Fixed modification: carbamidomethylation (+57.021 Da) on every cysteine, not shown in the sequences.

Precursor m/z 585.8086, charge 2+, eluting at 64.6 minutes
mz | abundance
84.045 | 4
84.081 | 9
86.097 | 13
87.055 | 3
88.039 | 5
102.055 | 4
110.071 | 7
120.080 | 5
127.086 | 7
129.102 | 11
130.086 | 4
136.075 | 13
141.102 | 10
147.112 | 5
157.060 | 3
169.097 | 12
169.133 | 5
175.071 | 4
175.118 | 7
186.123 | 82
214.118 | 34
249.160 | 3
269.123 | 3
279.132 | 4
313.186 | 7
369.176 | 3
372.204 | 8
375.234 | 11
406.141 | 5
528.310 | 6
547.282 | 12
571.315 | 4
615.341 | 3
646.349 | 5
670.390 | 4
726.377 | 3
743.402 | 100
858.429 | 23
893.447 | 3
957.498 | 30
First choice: NVVDPVGDVTR - 99%
Mods: none | Precursor error: -1.2 ppm | Precursor neutral mass: 1169.603 Da
Matched peaks:
| m/z | ion |
|---|---|
| 87.055 | a1 |
| 88.039 | imm D |
| 175.118 | y1 |
| 186.123 | a2 |
| 214.118 | b2 |
| 313.186 | b3 |
| 369.176 | int DPVG |
| 372.204 | y7^2 |
| 375.234 | y3 |
| 547.282 | y5 |
| 646.349 | y6 |
| 726.377 | y7-NH3 |
| 743.402 | y7 |
| 858.429 | y8 |
| 957.498 | y9 |

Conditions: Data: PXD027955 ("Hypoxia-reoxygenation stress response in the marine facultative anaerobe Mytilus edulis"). Organism: Mytilus edulis. Proteolysis: trypsin. MS used: Q Exactive.